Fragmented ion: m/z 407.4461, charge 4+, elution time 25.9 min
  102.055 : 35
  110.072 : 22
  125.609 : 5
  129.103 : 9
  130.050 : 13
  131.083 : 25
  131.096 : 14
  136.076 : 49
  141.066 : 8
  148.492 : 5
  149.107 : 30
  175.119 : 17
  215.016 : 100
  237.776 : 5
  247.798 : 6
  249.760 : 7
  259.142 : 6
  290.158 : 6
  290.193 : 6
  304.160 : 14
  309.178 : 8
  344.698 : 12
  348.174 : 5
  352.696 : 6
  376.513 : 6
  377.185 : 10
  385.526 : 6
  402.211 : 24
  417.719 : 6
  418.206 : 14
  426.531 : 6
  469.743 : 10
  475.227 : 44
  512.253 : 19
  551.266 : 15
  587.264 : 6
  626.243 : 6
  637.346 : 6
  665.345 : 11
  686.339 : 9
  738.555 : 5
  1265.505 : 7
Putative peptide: HKEHIASYGEGNER (confidence 90%)
Modified residues: none
Calculated mass: 1625.7546 Da
Matched intensity: 38%
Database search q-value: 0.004
Measured neutral mass: 1625.755 Da
Order not shown by the fragments: H1-S7, Y8-G9
Fragment ions: 102.055 (imm(E)); 110.072 (imm(H)); 136.076 (imm(Y)); 175.119 (y1+); 304.160 (y2+); 402.211 (b7++); 418.206 (y3+); 475.227 (y4+); 512.253 (b9++)

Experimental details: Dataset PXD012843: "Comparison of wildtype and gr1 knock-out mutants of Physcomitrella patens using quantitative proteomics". Species of origin: Physcomitrium patens. Recorded for this sample: material: protonema; treatment: high light; time: 1 h; mixed genotypes: wild type background (plastid roGFP2 sensor line) and gr1 knockout. Digestion protease: trypsin. Measured on Q Exactive (HCD).